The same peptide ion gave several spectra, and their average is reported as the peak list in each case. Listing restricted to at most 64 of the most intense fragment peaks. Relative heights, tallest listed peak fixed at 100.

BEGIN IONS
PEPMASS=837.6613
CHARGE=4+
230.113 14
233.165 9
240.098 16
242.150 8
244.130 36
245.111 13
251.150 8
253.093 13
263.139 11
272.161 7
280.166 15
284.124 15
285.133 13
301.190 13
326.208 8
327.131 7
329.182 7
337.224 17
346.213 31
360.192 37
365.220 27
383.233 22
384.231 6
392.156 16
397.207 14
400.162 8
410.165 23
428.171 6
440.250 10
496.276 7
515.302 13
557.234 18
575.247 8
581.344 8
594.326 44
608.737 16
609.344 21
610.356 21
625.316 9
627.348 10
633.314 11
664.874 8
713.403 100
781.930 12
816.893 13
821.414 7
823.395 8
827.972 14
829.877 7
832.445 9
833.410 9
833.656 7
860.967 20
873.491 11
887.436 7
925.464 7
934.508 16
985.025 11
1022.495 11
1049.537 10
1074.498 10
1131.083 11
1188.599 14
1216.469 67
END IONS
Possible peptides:
1) Q(-17.03)QSTFLFHDYETFGTHPALDRPAQFAAIR (prob. 0.99)
Monoisotopic mass: 3346.6160 Da; Matched intensity: 36%; Species: Escherichia coli
Peaks accounted for: [(873.491, "y8"), (515.302, "y9^2 +R"), (664.874, "y12^2 +ALD"), (713.403, "y13^2 +P"), (781.930, "y14^2 +H"), (832.445, "y15^2 +T"), (860.967, "y16^2 +G"), (934.508, "y17^2 +F"), (985.025, "y18^2 +T"), (1049.537, "y19^2 +E"), (1131.083, "y20^2 +Y"), (1188.599, "y21^2 +D"), (887.436, "y23^3 +FH"), (240.098, "b2 +Q(-17.03)Q"), (327.131, "b3 +S"), (428.171, "b4 +T"), (575.247, "b5 +F"), (410.165, "b4-H2O"), (557.234, "b5-H2O"), (833.410, "p-NH3^4"), (397.207, "int PALD"), (400.162, "int FHD"), (833.656, "p-NH3^4 M+1")]

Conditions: Taxonomy: Escherichia coli. The technique used to fragment the peptides was HCD.